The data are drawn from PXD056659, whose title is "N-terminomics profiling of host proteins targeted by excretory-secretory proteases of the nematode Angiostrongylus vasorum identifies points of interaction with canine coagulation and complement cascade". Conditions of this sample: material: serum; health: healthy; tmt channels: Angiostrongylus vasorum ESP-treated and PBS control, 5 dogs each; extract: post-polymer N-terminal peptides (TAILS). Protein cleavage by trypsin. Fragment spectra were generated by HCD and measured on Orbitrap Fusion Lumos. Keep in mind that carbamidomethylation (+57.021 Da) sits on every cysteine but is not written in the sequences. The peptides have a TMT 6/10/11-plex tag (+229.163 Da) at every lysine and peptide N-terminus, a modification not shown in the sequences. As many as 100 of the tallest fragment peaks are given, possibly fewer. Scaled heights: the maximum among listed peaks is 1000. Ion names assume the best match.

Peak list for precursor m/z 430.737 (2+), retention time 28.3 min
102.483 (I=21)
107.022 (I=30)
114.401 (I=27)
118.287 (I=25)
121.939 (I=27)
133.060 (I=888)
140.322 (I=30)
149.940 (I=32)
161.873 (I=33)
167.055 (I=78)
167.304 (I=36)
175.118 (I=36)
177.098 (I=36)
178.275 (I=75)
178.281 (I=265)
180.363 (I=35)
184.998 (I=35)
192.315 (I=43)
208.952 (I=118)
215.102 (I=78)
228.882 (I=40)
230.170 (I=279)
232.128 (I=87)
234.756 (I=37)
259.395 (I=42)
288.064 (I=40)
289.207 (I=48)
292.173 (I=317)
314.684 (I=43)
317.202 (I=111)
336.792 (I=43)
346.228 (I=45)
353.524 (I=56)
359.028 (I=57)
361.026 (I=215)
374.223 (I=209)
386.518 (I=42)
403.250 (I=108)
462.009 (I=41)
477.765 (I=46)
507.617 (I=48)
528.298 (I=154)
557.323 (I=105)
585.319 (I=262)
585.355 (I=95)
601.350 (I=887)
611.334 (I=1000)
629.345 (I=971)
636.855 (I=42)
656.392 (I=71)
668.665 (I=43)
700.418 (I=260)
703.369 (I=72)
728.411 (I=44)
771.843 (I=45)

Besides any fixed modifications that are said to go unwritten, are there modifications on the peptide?
No, none.

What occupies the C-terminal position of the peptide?
Asparagine, written N.

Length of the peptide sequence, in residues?
Its length is 7 residues.

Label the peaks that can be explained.
  611.33 b5-18
  629.35 b5
  133.06 y1
  601.35 a5
  230.17 intact tag
  700.42 a6
  374.22 b2
  528.30 b4
  317.20 b1
  403.25 a3
  232.13 y2
  215.10 y2-17
  289.21 a1
  346.23 a2
  728.41 b6

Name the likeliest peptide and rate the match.
1) SGGPTVN (probable)

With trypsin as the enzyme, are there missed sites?
Missed sites: 0.

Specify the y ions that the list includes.
y1 and y2.

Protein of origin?
Prothrombin (F2, A0A8C0SEK6, Canis lupus), residues 199 to 205.